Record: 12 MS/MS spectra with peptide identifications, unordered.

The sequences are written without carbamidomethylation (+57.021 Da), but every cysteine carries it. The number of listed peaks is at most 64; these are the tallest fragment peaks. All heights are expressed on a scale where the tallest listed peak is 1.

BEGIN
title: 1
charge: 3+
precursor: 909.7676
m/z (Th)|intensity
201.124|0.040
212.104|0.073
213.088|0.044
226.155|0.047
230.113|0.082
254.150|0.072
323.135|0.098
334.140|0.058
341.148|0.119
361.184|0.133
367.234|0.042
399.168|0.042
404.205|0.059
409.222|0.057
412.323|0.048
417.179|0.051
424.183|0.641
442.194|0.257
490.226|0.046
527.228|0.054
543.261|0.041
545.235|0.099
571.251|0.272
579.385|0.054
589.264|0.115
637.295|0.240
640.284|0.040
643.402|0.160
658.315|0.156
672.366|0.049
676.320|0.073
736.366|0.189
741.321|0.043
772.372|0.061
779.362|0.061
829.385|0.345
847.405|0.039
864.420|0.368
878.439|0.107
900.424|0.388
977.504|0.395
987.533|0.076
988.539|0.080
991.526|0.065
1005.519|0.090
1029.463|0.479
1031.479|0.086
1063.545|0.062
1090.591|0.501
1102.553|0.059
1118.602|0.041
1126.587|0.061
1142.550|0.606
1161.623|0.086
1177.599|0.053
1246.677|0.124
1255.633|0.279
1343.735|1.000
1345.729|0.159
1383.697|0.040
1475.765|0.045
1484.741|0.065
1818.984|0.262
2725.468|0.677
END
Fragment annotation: y3 361.184, y4 490.226, y5 637.295, y6 736.366, y7 864.420, y8 977.504, y9 1090.591, y11 1246.677, y12 1343.735, y12++ 672.366, b2 213.088, b3 341.148, b4 442.194, b5 589.264, y7-NH3 847.405, b3-H2O 323.135, b4-H2O 424.183, b5-H2O 571.251, int(TQ-H2O) 212.104, int(TQ) 230.113, int(PGV) 254.150, int(FEG) 334.140, int(PGVL) 367.234
What it could be: {"[-17.0265]-QTQTFSTYSDNQPGVLIQVFEGER": "99%"}
Elemental formula: C120H179N31O42 | Theoretical neutral mass: 2726.2824 Da | Matched intensity: 48% | Species: Danio rerio | Order not shown by the fragments: Q1-T2, S6-Q12, G14-V15, G22-R24

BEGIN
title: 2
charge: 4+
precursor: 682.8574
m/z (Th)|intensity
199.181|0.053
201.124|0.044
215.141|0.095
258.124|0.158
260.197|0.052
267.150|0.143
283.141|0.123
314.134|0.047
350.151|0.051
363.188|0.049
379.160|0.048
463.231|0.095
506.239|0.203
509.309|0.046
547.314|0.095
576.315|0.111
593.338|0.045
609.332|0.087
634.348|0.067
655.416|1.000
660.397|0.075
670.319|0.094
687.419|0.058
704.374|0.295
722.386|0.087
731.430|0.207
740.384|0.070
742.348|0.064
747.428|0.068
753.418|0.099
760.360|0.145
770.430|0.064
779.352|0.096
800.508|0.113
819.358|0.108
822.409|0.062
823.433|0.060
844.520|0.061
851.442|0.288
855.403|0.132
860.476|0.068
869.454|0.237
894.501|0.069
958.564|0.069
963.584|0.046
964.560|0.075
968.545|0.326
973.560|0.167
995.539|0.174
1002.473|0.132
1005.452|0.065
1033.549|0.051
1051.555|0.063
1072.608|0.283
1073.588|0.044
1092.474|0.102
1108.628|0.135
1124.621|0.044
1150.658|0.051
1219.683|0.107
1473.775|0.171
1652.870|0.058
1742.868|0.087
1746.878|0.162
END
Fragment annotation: y2 260.197, y6 655.416, y9 968.545, y14 1473.775, y16 1746.878, b6 722.386, b7 869.454, y7-NH3 753.418, b4-H2O 463.231, b5-H2O 576.315, b6-H2O 704.374, b7-H2O 851.442, b9-H2O 1051.555, b14-H2O++ 822.409, b15-H2O 1742.868, a2 215.141, int(IS) 201.124, int(PGQ) 283.141, int(PTD) 314.134, int(PDHGV) 506.239, int(PGQLL) 509.309
What it could be: {"EITHIQFISWPDHGVPTDPGQLLK": "90%"}
Elemental formula: C126H190N32O36 | Theoretical neutral mass: 2727.4021 Da | Matched intensity: 48% | Species: Danio rerio | Order not shown by the fragments: E1-Q6, S9-W10, P11-V15, P16-D18, P19-L22, L23-K24

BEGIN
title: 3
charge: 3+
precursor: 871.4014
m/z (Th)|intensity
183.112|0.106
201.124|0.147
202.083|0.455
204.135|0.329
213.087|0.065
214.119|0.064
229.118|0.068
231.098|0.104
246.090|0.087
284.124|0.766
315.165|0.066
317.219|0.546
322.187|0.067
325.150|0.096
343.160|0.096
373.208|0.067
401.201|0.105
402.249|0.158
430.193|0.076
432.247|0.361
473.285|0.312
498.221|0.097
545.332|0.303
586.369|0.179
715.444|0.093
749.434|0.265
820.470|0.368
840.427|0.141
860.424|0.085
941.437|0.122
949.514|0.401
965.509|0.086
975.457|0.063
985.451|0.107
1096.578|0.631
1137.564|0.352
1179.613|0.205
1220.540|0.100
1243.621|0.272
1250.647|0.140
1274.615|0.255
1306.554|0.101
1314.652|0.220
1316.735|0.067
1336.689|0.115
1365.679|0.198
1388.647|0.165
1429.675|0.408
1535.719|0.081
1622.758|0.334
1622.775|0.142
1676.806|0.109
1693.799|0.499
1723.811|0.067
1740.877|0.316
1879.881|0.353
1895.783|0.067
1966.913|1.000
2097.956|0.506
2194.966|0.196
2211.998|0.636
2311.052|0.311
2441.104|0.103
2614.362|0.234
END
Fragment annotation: y2 204.135, y3 317.219, y4 432.247, y5 545.332, y8 965.509, y10 1137.564, y11 1274.615, y12 1388.647, y13 1535.719, y14 1622.758, y15 1693.799, y16 1879.881, y17 1966.913, y18 2097.956, y19 2211.998, y20 2311.052, y21++ 1220.540, b4 401.201, y15-NH3 1676.806, y17-NH3++ 975.457, y19-NH3 2194.966, b3-H2O 284.124, b5-NH3 498.221, a4 373.208, int(EV-CO) 201.124, int(TE-H2O) 213.087, int(VN) 214.119, int(EV) 229.118, int(TE) 231.098, int(NM) 246.090, int(EVN-H2O) 325.150, int(EVN) 343.160
What it could be: {"ATEVNMSWASFNHGDCFILDLGK": "99%"}
Elemental formula: C115H170N30O36S2 | Theoretical neutral mass: 2611.1835 Da | Matched intensity: 57% | Species: Danio rerio | Order not shown by the fragments: A1-T2, G14-D15, C16-I18, G22-K23

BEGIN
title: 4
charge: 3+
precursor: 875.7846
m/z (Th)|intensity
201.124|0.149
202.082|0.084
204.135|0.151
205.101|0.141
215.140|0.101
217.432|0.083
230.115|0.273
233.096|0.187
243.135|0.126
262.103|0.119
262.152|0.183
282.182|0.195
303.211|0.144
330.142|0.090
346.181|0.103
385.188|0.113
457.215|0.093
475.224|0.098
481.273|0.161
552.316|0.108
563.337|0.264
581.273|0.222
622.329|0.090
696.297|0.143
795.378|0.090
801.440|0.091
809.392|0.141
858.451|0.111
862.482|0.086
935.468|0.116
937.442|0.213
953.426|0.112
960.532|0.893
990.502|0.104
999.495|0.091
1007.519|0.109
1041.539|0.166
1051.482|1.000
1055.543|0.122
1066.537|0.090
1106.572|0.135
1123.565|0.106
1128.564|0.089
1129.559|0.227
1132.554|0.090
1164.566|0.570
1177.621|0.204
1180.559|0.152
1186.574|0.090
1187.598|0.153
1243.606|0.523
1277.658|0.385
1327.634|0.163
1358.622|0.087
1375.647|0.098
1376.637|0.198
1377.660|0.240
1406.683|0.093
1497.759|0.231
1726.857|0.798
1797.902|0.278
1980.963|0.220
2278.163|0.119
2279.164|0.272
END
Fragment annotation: y2 303.211, y5 622.329, y8 960.532, y15 1726.857, y16 1797.902, y19++ 1055.543, y21 2278.163, b2 201.124, y10-NH3 1177.621, y18-NH3++ 990.502, int(PAI) 282.182, int(PAIQAA) 552.316, y21 iso1 2279.164
What it could be: {"ISFPAIQAAPSFSNSFPQIFGDRK": "90%"}
Elemental formula: C122H181N31O34 | Theoretical neutral mass: 2624.3387 Da | Matched intensity: 28% | Order not shown by the fragments: I1-S2, P4-A5, I6-A8, P10-F16, P17-I19, F20-D22, R23-K24

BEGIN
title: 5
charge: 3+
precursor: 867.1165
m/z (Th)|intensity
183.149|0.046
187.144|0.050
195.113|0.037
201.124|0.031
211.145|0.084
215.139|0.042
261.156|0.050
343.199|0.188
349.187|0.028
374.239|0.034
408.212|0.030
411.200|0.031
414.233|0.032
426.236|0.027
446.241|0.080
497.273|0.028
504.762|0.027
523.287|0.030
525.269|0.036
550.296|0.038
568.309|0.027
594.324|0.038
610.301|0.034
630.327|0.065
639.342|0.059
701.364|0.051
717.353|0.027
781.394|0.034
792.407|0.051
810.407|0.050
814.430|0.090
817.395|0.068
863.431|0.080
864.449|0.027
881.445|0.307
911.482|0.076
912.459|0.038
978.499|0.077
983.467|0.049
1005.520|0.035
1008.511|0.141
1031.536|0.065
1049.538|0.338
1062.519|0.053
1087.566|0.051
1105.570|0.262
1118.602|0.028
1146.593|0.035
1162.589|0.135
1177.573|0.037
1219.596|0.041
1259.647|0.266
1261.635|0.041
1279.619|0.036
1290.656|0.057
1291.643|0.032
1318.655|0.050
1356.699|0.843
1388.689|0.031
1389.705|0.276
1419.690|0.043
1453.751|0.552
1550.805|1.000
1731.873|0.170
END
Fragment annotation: y2 261.156, y3 374.239, y6 717.353, y9 1008.511, y9++ 504.762, y10 1105.570, y11 1162.589, y12 1259.647, y12++ 630.327, y13 1356.699, y14 1453.751, y15 1550.805, y24++ 1087.566, y27+++ 814.430, b5 426.236, b6 497.273, b7 568.309, b8 639.342, b11 810.407, b12 881.445, b13 978.499, b14 1049.538, b15 1146.593, b7-H2O 550.296, b11-H2O 792.407, b12-H2O 863.431, b14-H2O 1031.536, a15 1118.602, int(PP) 195.113, int(PPPG) 349.187, int(PPPPG) 446.241
What it could be: {"TGPVAAAAGGGAPAPPPPGPPPPPMDLNK": "99%"}
Elemental formula: C117H183N31O34S | Theoretical neutral mass: 2598.3264 Da | Matched intensity: 72% | Species: Danio rerio | Order not shown by the fragments: T1-G2, P3-A5, P24-D26, N28-K29

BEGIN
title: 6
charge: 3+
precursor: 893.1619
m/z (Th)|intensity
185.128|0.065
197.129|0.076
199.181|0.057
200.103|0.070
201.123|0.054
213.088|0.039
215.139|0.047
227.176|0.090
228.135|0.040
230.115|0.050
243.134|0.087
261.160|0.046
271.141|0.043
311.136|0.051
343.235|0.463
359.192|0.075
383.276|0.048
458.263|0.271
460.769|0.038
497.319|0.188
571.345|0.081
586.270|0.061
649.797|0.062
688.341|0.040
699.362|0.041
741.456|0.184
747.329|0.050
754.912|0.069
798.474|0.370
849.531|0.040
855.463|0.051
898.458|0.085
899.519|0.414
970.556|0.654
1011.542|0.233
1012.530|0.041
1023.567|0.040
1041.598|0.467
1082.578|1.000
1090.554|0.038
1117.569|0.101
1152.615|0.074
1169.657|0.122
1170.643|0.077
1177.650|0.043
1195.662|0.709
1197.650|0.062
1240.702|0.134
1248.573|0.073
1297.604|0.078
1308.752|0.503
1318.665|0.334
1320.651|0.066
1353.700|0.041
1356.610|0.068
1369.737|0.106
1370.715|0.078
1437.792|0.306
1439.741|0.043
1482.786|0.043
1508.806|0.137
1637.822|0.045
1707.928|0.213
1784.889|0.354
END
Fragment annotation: y3 343.235, y4 458.263, y5 571.345, y7 741.456, y8 798.474, y9 899.519, y10 970.556, y11 1041.598, y12 1169.657, y13 1240.702, y14 1369.737, b3 383.276, b4 497.319, b8 898.458, b9 1011.542, b10 1082.578, b11 1195.662, b12 1308.752, b13 1437.792, b14++ 754.912, b16 1707.928, y12-NH3 1152.615, b11-H2O 1177.650, int(LA) 185.128, int(PV) 197.129, int(LL-CO) 199.181, int(AQ) 200.103, int(DP) 213.088, int(LE-CO) 215.139, int(LL) 227.176, int(LN) 228.135, int(ATG) 230.115, int(LE) 243.134, int(AQA) 271.141, int(PGSCLA) 586.270
What it could be: {"RLLNPGSCLALLEAQAATGGIIDPVK": "99%"}
Elemental formula: C117H201N33O36S | Theoretical neutral mass: 2676.4633 Da | Matched intensity: 77% | Species: Danio rerio | Order not shown by the fragments: R1-L3, P5-C8, G20-I21, P24-K26

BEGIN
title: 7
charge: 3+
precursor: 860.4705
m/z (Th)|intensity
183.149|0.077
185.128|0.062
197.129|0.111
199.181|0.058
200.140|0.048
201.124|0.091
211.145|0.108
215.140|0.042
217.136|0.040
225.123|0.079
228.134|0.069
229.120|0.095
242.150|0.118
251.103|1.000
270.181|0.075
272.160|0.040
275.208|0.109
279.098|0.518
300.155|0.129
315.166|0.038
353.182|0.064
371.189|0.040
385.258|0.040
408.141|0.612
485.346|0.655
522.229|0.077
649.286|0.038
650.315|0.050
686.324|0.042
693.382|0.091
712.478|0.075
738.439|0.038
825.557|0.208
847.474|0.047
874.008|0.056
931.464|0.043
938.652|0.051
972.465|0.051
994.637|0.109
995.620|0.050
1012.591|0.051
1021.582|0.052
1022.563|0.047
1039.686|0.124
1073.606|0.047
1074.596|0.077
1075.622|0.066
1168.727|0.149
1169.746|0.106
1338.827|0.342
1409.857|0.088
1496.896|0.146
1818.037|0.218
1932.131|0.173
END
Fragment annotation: y2 275.208, y4 485.346, y6 712.478, y7 825.557, y8 938.652, y9 1039.686, y10 1168.727, y12 1338.827, y13 1409.857, y14 1496.896, y16++ 874.008, y17 1818.037, b2 279.098, b3 408.141, b5 649.286, y19-NH3++ 1021.582, a2 251.103, int(IP-CO) 183.149, int(LA) 185.128, int(TL-H2O) 197.129, int(LN-CO) 200.140, int(IP) 211.145, int(TL) 215.140, int(LN) 228.134, int(LQ) 242.150, int(LAS) 272.160, int(GLE) 300.155
What it could be: {"DYELQLASYSAGLETLLNIPIKK": "99%"}
Elemental formula: C118H191N27O37 | Theoretical neutral mass: 2578.3894 Da | Matched intensity: 75% | Species: Danio rerio | Order not shown by the fragments: D1-Y2, L4-Q5, S8-Y9, G12-L13, N18-I19, P20-I21

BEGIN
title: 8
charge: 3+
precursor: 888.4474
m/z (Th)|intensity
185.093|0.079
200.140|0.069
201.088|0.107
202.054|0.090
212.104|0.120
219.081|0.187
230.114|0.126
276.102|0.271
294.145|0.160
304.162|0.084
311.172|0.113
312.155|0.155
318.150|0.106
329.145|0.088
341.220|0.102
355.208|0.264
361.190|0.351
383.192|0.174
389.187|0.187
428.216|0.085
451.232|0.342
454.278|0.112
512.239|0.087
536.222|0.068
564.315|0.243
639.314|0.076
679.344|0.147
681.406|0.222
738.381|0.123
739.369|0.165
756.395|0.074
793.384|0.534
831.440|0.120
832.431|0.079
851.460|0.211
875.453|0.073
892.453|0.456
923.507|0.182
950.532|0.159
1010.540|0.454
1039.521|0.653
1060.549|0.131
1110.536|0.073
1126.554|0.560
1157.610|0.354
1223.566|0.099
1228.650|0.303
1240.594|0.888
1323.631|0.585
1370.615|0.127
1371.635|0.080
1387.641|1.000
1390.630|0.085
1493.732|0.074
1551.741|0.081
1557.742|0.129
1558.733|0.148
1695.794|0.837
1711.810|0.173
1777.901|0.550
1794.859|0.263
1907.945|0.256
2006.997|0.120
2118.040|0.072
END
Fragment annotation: y3 355.208, y4 454.278, y7 681.406, y9 923.507, y10 1010.540, y11 1157.610, y12 1228.650, y14 1551.741, y16 1695.794, y17 1794.859, y18 1907.945, b2 230.114, b7 756.395, y2-H2O 200.140, y20-NH3 2118.040, b2-H2O 212.104, b3-H2O 311.172, b3-NH3 312.155, b4-NH3 383.192, b5-NH3 512.239, b6-H2O 639.314, b7-H2O 738.381, b7-NH3 739.369, b8-H2O 851.460, b9-H2O 950.532, int(AEQ) 329.145, int(QVL) 341.220, int(VAEQ) 428.216
What it could be: {"QTVAEQVLVGSYCAFSNQGGLVHAK": "99%"}
Elemental formula: C116H183N33O37S | Theoretical neutral mass: 2662.3173 Da | Matched intensity: 37% | Species: Danio rerio | Order not shown by the fragments: Q1-T2, V3-V7, G10-S11, Y12-C13, N17-Q18, G19-L21, H23-K25

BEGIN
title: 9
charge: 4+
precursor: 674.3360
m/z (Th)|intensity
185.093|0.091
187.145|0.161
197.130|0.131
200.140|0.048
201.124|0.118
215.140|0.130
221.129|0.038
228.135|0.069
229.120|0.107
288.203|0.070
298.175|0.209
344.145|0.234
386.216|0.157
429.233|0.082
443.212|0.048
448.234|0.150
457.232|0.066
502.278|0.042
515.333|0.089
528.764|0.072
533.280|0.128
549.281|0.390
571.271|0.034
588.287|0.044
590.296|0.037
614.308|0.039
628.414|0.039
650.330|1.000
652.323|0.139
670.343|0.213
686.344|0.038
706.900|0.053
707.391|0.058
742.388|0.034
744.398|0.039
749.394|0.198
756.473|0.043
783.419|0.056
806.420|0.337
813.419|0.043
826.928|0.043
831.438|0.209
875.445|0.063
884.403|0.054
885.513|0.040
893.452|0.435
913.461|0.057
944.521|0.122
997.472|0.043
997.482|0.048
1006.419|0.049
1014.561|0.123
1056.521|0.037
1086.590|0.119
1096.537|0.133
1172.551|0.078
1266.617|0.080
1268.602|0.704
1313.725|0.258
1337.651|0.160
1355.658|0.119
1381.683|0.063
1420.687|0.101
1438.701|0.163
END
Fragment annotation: y2 288.203, y3 448.234, y4 549.281, y5 650.330, y6 749.394, y7 806.420, y8 893.452, b2 215.140, y8-H2O 875.445, b2-H2O 197.130, b3-H2O 298.175, a2 187.145
What it could be: {"LTTPSYGDLNHLVSATMSGVTTCLR": "90%"}
Elemental formula: C114H188N32O39S2 | Theoretical neutral mass: 2693.3153 Da | Matched intensity: 39% | Species: Danio rerio | Order not shown by the fragments: L1-T2, T3-M17, L24-R25

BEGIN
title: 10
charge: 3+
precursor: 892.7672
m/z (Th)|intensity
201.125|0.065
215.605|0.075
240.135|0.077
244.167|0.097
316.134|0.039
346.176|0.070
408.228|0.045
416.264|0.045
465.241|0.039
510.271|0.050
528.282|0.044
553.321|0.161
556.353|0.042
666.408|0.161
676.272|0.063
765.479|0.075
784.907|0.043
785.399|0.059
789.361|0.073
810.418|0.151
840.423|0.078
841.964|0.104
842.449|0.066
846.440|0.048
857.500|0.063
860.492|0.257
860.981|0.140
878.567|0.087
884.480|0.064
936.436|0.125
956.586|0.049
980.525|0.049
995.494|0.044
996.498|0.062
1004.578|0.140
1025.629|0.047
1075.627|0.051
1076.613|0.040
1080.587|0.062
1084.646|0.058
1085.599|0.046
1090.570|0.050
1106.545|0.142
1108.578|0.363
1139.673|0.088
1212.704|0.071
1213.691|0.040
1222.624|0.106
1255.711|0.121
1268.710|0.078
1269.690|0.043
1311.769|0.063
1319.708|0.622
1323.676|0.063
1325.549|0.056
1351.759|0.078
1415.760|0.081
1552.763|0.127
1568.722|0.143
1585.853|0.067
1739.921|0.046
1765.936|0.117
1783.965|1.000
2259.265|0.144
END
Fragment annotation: y2 244.167, y6 676.272, y7 789.361, y8 936.436, y10 1106.545, y14 1568.722, b7 810.418, b9 980.525, b10 1108.578, b4-NH3 465.241, b10-H2O 1090.570, b14-H2O 1552.763, a10 1080.587
What it could be: {"ERVPEAQLGQPSDYGLFLSDDDPK": "90%"}
Elemental formula: C117H178N30O42 | Theoretical neutral mass: 2675.2715 Da | Matched intensity: 22% | Species: Danio rerio | Order not shown by the fragments: E1-Q7, L8-G9, P11-Y14, G15-L16, S19-D22, P23-K24

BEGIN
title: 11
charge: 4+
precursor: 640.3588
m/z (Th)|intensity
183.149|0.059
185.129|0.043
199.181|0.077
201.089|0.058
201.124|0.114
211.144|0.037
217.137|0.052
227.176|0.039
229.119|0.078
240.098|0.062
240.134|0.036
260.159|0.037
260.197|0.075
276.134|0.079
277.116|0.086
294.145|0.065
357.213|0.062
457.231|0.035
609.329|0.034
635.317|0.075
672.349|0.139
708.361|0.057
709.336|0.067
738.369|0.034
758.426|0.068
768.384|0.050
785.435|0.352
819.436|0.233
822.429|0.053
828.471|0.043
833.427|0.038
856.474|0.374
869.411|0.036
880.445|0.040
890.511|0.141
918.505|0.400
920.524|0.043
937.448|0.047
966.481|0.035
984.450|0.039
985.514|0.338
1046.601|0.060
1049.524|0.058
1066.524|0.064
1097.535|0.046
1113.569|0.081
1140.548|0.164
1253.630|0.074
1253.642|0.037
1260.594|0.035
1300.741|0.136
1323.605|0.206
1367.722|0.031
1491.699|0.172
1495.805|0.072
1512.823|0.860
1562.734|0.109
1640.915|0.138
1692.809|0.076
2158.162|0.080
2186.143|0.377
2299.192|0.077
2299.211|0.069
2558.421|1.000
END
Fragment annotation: y2 260.197, y12 1300.741, y14 1512.823, y15 1640.915, b5 635.317, b7 819.436, b8 918.505, b9 1046.601, b20 2186.143, b21 2299.211, y14-NH3 1495.805, a8 890.511, parent 2558.421
What it could be: {"TERTFIAVKPDGVQRGLMGEIIK": "90%"}
Elemental formula: C113H192N32O33S | Theoretical neutral mass: 2557.4050 Da | Matched intensity: 46% | Order not shown by the fragments: T1-F5, I6-A7, P10-D11, G12-E20, I22-K23

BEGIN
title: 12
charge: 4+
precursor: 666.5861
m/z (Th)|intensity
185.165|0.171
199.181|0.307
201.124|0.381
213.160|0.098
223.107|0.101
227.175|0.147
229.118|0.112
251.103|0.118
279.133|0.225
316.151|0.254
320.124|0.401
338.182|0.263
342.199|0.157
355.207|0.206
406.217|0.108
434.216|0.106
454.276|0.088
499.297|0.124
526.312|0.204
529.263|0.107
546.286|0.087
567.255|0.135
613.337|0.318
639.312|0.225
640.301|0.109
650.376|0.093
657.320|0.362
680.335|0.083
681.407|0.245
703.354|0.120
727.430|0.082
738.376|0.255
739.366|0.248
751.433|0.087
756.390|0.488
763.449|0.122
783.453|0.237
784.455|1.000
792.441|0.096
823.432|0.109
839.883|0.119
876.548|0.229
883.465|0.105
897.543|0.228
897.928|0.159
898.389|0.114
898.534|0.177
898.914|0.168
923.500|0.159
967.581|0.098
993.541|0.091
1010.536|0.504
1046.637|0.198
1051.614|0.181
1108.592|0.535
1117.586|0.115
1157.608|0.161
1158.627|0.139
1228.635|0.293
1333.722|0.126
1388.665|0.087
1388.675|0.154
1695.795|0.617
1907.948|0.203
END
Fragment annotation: y3 355.207, y4 454.276, y7 681.407, y9 923.500, y10 1010.536, y11 1157.608, y12 1228.635, y13 1388.675, y16 1695.795, y17++ 897.928, y18 1907.948, b5 529.263, b6 657.320, b7 756.390, y2-NH3 201.124, y3-NH3 338.182, y8-NH3 792.441, y16-NH3++ 839.883, b6-H2O 639.312, b6-NH3 640.301, b7-H2O 738.376, b7-NH3 739.366, int(VL-CO) 185.165, int(VL) 213.160, int(SY-CO) 223.107, int(SY) 251.103
What it could be: {"QTVAEQVLVGSYCAFSNQGGLVHAK": "99%"}
Elemental formula: C116H183N33O37S | Theoretical neutral mass: 2662.3173 Da | Matched intensity: 45% | Species: Danio rerio | Order not shown by the fragments: Q1-E5, G10-Y12, N17-Q18, G19-L21, H23-K25

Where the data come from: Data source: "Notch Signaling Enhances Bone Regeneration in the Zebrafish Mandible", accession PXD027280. The specimen is from Danio rerio. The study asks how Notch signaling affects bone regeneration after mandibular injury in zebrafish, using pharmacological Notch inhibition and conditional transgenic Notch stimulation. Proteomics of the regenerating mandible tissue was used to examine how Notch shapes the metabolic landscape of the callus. The sample was digested using trypsin. Spectrometer: Q Exactive HF. Note that fragments of known charge are reported as if singly charged.